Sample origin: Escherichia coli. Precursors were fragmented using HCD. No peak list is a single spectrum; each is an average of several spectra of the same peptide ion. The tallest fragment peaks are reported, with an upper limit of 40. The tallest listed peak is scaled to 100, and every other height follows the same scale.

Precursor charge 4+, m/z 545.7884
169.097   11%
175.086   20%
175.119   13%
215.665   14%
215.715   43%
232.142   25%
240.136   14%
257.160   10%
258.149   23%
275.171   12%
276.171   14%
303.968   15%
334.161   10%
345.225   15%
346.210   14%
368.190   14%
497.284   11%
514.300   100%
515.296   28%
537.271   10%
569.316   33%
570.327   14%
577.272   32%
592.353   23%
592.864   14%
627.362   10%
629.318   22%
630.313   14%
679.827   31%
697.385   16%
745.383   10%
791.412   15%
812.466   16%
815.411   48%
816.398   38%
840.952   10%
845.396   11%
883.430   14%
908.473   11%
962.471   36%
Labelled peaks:
  175.12 y1 +R
  232.14 y2 +G
  345.23 y3 +I
  569.32 y5 +SH
  697.39 y6 +Q
  812.47 b7
  276.17 b5-H2O²⁺
  570.33 y5 M+1
Candidate: DALIRDKISNGNWQSHIGR
Reliability: probable
Close rivals: nothing close
PTMs: none
Elemental formula: C93H150N32O29
Calculated mass: 2179.1246 Da
Bond coverage: 6 of 18
Protein: Bifunctional protein PutA (putA, P09546)
Species: Escherichia coli
Stretches of unproven order: D1-K7, I8-W13, S15-H16